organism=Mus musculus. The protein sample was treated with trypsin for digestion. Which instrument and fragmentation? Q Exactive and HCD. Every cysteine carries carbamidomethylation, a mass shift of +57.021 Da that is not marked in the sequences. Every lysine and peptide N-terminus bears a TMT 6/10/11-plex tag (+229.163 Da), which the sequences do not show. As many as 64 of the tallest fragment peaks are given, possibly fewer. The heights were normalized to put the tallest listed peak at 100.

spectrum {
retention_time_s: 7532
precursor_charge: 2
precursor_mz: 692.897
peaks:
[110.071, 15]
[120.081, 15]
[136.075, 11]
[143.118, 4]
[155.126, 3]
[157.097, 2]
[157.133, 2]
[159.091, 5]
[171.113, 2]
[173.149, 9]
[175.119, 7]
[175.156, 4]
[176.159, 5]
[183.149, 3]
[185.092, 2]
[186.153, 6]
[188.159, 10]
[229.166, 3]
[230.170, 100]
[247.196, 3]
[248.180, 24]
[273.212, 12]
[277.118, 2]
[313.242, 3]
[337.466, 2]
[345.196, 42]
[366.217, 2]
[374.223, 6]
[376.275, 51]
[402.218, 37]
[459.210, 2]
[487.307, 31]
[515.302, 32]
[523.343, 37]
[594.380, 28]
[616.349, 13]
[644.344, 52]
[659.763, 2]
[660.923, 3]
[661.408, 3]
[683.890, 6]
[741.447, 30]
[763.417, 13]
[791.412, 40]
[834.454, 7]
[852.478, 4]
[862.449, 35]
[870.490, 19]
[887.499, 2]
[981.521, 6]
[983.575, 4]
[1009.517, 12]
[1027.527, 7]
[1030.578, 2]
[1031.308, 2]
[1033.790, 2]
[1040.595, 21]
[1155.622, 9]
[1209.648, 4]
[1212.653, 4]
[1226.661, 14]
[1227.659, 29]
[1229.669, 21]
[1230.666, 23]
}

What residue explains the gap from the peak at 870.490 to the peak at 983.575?
That is a gap of 113.085, so it matches leucine or isoleucine (L/I) (residue mass 113.084).

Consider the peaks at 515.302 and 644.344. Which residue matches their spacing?
The gap amounts to 129.042; the matching residue is glutamate (E) at residue mass 129.043.

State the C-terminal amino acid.
That is lysine (K).

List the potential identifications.
DGIEFAFK, probability 99%

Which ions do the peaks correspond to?
376.275 [y1] | 523.343 [y2] | 594.380 [y3] | 741.447 [y4] | 870.490 [y5] | 983.575 [y6] | 1040.595 [y7] | 345.196 [b1] | 402.218 [b2] | 515.302 [b3] | 644.344 [b4] | 791.412 [b5] | 862.449 [b6] | 1009.517 [b7] | 852.478 [y5-H2O] | 374.223 [a2] | 487.307 [a3] | 616.349 [a4] | 763.417 [a5] | 834.454 [a6] | 981.521 [a7] | 683.890 [precursor-H2O²⁺] | 143.118 [internal GI-CO] | 171.113 [internal GI] | 277.118 [internal EF] | 120.081 [imm(F)] | 230.170 [cleaved tag]

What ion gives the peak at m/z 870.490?
Peak m/z 870.490 -> y5: the last 5 residues (EFAFK), charge 1+.